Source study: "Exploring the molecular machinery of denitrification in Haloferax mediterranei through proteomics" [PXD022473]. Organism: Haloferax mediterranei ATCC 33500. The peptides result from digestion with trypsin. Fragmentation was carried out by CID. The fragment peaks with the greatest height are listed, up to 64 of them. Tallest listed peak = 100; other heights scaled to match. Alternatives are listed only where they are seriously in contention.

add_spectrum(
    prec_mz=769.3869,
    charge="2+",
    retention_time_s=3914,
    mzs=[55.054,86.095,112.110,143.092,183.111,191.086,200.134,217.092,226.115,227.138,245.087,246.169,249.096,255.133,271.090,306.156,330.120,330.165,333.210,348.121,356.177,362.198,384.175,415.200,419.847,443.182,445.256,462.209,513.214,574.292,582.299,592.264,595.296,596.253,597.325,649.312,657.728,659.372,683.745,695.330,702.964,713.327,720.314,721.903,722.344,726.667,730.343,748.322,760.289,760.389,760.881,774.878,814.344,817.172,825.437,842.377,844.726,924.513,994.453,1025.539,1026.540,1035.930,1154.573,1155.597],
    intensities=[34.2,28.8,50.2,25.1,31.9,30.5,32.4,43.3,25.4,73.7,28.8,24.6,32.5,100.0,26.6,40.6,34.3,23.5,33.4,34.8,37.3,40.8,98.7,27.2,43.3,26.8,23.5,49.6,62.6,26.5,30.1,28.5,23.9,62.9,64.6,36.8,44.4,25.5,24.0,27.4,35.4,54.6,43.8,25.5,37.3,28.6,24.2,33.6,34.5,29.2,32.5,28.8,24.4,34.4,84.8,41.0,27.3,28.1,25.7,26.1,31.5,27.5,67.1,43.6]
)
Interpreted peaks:
y3 +SVK	333.21
y5 +YT	597.33
y7 +EV	825.44
y8 +V	924.51
y9 +T	1025.54
y10 +E	1154.57
b2 +[+26.0157]-ID	255.13
b3 +E	384.18
b4 +E	513.21
b6 +TV	713.33
b7 +E	842.38
b5-H2O	596.25
b6-H2O	695.33
a1	112.11
a2	227.14
a3	356.18
parent-H2O^2	760.39
parent-NH3^2	760.88
int(ETV)	330.17
Imm-L/I	86.10
y9+i	1026.54
Match: [+26.0157]-IDEETVEVYTSVK
Estimated probability: 0.90
PTMs: an acetaldehyde adduct on the N-terminus; Monoisotopic mass: 1536.7559 Da; Precursor mass error: +2.2 ppm; Share of listed intensity explained: 44%; Cleavages seen: 8 of 12; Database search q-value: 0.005; Neutral mass: 1536.759 Da; Residues the ladder does not order: I1-D2, Y9-T10, S11-K13